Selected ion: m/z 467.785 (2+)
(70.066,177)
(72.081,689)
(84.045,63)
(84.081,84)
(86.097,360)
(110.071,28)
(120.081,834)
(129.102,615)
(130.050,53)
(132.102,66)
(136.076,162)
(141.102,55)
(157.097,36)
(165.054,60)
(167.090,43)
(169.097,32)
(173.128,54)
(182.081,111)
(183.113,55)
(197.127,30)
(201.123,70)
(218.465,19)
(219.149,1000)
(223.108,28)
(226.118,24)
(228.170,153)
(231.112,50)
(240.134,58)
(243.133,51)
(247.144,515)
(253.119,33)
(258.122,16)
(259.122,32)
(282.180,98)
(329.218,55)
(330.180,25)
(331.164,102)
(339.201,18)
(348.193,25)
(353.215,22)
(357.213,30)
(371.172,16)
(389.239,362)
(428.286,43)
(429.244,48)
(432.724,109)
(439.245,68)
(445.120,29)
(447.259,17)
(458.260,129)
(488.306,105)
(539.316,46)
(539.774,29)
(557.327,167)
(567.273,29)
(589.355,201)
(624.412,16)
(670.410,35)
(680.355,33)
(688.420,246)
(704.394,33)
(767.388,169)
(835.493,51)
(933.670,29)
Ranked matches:
1. VFVTVKEL (confidence 99%)
PTMs: none | Source protein: Phosphatidate phosphatase LPIN1 (LPIN1, Q14693) | Position in protein: 11-18 | Residues whose order the peaks leave open: K6-E7
Fragment annotation:
y1 132.10
y3 389.24
y4 488.31
y5 589.36
y6 688.42
y7 835.49
b2 247.14
b4 447.26
y2-18 243.13
y6-18 670.41
b4-18 429.24
a2 219.15
int VT-28 173.13
int VT-18 183.11
int VT 201.12
int VK 228.17
int TVK 329.22
int FVT-18 330.18
int VKE-18 339.20
int FVT 348.19
int VKE 357.21
int VTVK 428.29
int TVKE 458.26
Imm-V 72.08
Imm-E-18 84.05
Imm-K-17 84.08
Imm-L/I 86.10
Imm-F 120.08

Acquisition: The sample was obtained from Homo sapiens. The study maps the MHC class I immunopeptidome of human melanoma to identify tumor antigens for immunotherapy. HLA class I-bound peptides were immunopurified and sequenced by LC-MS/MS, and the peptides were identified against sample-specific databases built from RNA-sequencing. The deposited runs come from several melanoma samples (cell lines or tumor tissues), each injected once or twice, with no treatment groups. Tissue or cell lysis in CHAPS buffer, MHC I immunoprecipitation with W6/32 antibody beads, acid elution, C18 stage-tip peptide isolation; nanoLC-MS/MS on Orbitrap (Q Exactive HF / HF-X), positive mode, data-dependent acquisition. Sample conditions: extract: MHC class I immunoprecipitated peptides. The workflow contained no protease digestion step.